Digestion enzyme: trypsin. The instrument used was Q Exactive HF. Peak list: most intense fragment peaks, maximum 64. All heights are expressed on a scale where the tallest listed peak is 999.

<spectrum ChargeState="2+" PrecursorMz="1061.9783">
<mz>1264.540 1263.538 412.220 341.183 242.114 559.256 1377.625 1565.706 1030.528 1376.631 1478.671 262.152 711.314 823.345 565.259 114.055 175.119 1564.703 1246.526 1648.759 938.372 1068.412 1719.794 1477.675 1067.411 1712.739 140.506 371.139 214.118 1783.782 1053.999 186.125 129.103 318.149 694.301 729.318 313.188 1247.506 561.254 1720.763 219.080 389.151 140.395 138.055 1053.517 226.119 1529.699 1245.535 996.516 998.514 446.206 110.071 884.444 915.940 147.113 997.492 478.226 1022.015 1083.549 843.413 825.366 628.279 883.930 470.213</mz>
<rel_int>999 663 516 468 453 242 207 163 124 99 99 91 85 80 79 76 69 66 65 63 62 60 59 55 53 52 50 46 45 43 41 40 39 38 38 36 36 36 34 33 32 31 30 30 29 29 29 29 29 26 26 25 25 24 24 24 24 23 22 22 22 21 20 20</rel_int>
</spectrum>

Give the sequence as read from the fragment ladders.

A neutral mass of 2121.942 Da follows from the precursor at m/z 1061.9783 with charge 2+.

In the y series, reading runs from the C-terminus and begins at water plus a proton (19.018):
y1 175.119: +156.101 = R
y2 262.152: +87.033 = S
y4 478.226: +216.074 = possibly D + T, or E + S
y5 565.259: +87.033 = S
y6 694.301: +129.042 = E
y7 823.345: +129.044 = E
y8 938.372: +115.027 = D
y9 1067.411: +129.039 = E
y11 1263.538: +196.127 = possibly P + V
y12 1376.631: +113.093 = L/I
y13 1477.675: +101.044 = T
y14 1564.703: +87.028 = S
Spacing between the final y ion and MH+: 558.25 = a gap, left open

b ions, from the N-terminus, starting at a proton (1.007):
b1 114.055: +113.048 = A with the terminal +42.01
b2 242.114: +128.059 = Q
b3 341.183: +99.069 = V
b4 412.220: +71.037 = A
b5 559.256: +147.036 = M(+15.99)

What the steps support is (+42.01)-AQVAM(+15.99)STL(196.127 Da)EDEES(216.074 Da)SR; they leave the rest open. L = Leu or Ile.

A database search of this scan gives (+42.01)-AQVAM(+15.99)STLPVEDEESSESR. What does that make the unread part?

Gap 196.127 -> PV (196.121)
Gap 216.074 -> SE (216.075)
The whole peptide comes to 2121.937 Da, against 2121.942 measured.

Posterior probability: 99%
Fragment ions:
1264.540: y11 M+1
1263.538: y11
412.220: b4
341.183: b3
242.114: b2
559.256: b5
1376.631: y12
262.152: y2
823.345: y7
565.259: y5
114.055: b1
175.119: y1
1564.703: y14
938.372: y8
1068.412: y9 M+1
1477.675: y13
1067.411: y9
214.118: a2
318.149: VAM(+15.99) internal
694.301: y6
313.188: a3
219.080: AM(+15.99) internal
1245.535: y11-H2O
446.206: QVAM(+15.99) internal
478.226: y4
628.279: b6-H2O